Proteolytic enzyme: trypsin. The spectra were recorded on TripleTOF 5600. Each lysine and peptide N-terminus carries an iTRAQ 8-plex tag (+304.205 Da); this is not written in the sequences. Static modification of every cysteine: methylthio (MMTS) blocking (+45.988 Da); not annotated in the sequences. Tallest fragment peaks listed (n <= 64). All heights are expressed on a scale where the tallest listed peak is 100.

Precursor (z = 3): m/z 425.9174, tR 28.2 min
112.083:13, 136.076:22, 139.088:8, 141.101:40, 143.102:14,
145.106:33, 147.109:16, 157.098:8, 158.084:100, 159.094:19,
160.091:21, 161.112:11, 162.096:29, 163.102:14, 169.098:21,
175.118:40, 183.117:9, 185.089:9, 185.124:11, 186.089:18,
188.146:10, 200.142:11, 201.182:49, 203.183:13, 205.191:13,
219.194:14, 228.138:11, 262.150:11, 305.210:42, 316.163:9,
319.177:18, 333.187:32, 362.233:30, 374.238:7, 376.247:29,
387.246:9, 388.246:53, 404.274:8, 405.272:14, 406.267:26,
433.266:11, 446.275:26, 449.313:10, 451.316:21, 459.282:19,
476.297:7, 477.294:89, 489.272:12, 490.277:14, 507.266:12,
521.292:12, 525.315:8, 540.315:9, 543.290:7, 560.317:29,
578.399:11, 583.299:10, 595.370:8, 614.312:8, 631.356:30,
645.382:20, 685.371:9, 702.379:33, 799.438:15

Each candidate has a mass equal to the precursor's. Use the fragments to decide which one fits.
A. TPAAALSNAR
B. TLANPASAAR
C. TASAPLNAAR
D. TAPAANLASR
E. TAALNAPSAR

D = TAPAANLASR.

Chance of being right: 99%
Fragment annotation: 477.294 b2, 305.210 whole tag, 175.118 y1, 702.379 y7, 333.187 y3, 631.356 y6, 560.317 y5, 446.275 y4, 406.267 b1, 645.382 b4, 459.282 b2-H2O, 799.438 y8, 262.150 y2, 685.371 y7-NH3, 316.163 y3-NH3, 543.290 y5-NH3